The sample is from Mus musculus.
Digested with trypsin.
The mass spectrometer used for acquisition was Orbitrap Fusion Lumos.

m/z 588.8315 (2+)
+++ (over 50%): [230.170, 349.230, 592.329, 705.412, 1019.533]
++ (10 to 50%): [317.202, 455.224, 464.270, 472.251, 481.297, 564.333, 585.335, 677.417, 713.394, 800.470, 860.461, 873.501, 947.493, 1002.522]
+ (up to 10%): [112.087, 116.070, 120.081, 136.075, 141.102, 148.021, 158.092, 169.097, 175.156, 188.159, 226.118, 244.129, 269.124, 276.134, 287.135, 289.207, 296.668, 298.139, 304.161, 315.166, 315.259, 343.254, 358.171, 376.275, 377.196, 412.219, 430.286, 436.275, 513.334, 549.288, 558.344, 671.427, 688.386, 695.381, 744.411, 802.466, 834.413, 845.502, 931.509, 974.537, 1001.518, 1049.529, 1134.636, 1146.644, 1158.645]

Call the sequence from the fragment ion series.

The precursor's neutral mass is 1175.648 Da, given m/z 588.8315 and charge 2+.

y-ion series, C-terminus onward, starting at 19.018 (water plus a proton):
y2 304.161: +285.143 = a gap that may be E + R, or V + W (this step gives no order)
y4 472.251: +168.090 = a gap that may be A + P (this step gives no order)
y5 585.335: +113.084 = L/I
y6 713.394: +128.059 = Q
y7 860.461: +147.067 = F
Interval from the last y ion to the full peptide (MH+): 316.19 = S with the terminal +229.16

In the b series, reading runs from the N-terminus and begins at a proton (1.007):
b1 317.202: +316.195 = S with the terminal +229.16
b2 464.270: +147.068 = F
b3 592.329: +128.059 = Q
b4 705.412: +113.083 = L/I
b5 802.466: +97.054 = P
b6 873.501: +71.035 = A
Subtracting water and the last b ion from MH+: 285.14 = a gap that may be E + R, or V + W (this step gives no order)

These singly charged ions give only part of the sequence: (tmt)-SFQLPA<285.143>. Mass does not tell L from I, so L stands for either.

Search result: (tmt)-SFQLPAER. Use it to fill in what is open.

ER weighs 285.144, for the gap of 285.143.
The whole peptide comes to 1175.650 Da, against 1175.648 measured.

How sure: high, 99%
Peaks accounted for:
- 112.087: imm. R-NH3
- 120.081: imm. F
- 141.102: int PA-CO
- 158.092: y1-NH3
- 169.097: int PA
- 230.170: cleaved tag
- 276.134: int FQ
- 287.135: y2-NH3
- 289.207: a1
- 298.139: int PAE
- 304.161: y2
- 317.202: b1
- 358.171: y3-NH3
- 436.275: a2
- 455.224: y4-NH3
- 464.270: b2
- 472.251: y4
- 564.333: a3
- 585.335: y5
- 592.329: b3
- 677.417: a4
- 688.386: b4-NH3
- 695.381: y6-H2O
- 705.412: b4
- 713.394: y6
- 802.466: b5
- 845.502: a6
- 860.461: y7
- 873.501: b6